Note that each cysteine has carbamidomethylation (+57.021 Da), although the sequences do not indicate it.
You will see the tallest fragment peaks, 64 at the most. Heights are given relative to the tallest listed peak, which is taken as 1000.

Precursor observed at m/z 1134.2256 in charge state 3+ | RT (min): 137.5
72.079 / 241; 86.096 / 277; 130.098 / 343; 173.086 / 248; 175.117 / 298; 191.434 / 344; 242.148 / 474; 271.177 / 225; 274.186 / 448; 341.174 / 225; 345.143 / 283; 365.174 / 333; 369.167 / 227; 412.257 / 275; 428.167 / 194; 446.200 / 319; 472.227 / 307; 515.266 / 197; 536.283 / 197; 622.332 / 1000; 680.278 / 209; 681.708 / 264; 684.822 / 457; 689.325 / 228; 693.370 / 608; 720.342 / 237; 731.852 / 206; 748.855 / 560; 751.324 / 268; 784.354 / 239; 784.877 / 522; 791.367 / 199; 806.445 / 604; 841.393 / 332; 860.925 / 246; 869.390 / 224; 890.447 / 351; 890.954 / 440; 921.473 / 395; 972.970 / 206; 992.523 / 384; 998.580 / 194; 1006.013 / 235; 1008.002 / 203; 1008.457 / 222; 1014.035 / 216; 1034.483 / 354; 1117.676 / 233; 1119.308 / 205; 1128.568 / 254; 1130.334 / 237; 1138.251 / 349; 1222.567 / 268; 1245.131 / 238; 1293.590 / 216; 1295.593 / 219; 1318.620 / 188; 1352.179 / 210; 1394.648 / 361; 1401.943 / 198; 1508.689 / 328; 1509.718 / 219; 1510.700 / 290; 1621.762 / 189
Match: TAFTSGDAGSIFNVAGALVLNTADDADLASNFVR
Probability: 0.90
Molecular formula: C148H230N40O52 | Error: -1.0 ppm | Bond coverage: 16 of 33 | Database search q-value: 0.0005 | Source protein: ABC-type iron(III) transport system,substrate-binding protein (sfuA, I3R5I9) | Protein positions: 291-324 | Observed mass: 3399.655 Da | Stretches of unproven order: T1-D7, G9-I11, F12-L18, S30-F32
Ions assigned: y5 (622.332), y6 (693.370), y7 (806.445), internal GAL (242.148), y2 (274.186), y8 (921.473), y9 (992.523), y13 (1394.648), y14 (1508.689), y1 (175.117), immonium L/I (86.096), b8 (751.324), y11 (1222.567), y16(2+) (860.925), immonium V (72.079), y24-17(2+) (1245.131), y13-17(2+) (689.325), b11 (1008.457), y12 (1293.590), y27-18(2+) (1352.179), b7 (680.278), y19-17(2+) (972.970), y20-18(2+) (1008.002), y15 (1621.762)

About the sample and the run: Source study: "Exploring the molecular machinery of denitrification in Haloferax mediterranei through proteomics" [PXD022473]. Taxon: Haloferax mediterranei ATCC 33500. Conditions of this sample: strain: R-4 (ATCC 33500); material: membrane fraction (detergent micelles); genotype: wild type; treatment: anaerobic with 50 mM nitrate (denitrifying); time: 6 days anaerobic incubation; medium: 20% salt water with 0.5% yeast extract; extract: Triton X-100 solubilised membrane proteins; method: reversed-phase peptide LC, positive ESI QTOF, Auto MS/MS. For digestion, trypsin was used. The method of fragmentation was CID.